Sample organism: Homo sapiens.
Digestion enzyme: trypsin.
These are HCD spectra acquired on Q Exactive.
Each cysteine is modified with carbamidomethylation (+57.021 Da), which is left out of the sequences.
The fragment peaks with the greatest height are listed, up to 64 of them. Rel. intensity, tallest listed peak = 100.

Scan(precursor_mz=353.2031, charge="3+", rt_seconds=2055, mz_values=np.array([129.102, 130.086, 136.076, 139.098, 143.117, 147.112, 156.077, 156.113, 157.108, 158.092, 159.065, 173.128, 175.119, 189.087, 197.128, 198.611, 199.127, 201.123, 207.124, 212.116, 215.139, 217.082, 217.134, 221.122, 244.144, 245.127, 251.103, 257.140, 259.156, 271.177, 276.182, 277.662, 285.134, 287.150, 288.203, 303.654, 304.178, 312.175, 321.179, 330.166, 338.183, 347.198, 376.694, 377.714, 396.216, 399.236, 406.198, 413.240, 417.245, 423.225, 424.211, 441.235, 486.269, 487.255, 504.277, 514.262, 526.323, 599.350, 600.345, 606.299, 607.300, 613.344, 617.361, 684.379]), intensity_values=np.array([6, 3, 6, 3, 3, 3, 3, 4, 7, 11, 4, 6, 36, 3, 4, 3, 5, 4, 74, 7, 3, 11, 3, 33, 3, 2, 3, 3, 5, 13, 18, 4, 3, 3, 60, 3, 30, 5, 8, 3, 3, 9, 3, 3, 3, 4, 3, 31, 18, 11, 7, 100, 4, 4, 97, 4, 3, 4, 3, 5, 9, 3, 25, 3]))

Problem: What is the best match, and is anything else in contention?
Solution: RFHLSEIR
Reliability: 99%

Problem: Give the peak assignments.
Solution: 441.235: b3 | 504.277: y4 | 288.203: y2 | 175.119: y1 | 221.122: b3++ | 413.240: a3 | 304.178: b2 | 617.361: y5 | 276.182: a2 | 417.245: y3 | 271.177: y2-NH3 | 158.092: y1-NH3 | 423.225: b3-H2O | 217.082: int SE | 347.198: precursor-H2O+++ | 321.179: b5++ | 212.116: b3-H2O++ | 424.211: b3-NH3 | 157.108: y1-H2O | 173.128: int LS-CO | 312.175: b5-H2O++ | 399.236: y3-H2O | 277.662: b4++ | 487.255: y4-NH3 | 486.269: y4-H2O | 599.350: y5-H2O | 201.123: int LS | 257.140: int FH-CO | 285.134: int FH | 338.183: int HLS | 287.150: b2-NH3 | 189.087: int SE-CO | 376.694: b6-H2O++ | 377.714: y6++ | 330.166: int LSE

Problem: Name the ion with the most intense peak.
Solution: m/z: 441.235 | Ion: b3 | Description: the first 3 residues (RFH), charge 1+

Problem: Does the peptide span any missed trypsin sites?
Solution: Yes, 1; the enzyme did not cut after R1.

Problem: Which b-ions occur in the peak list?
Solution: b2, b3, b4 and b5.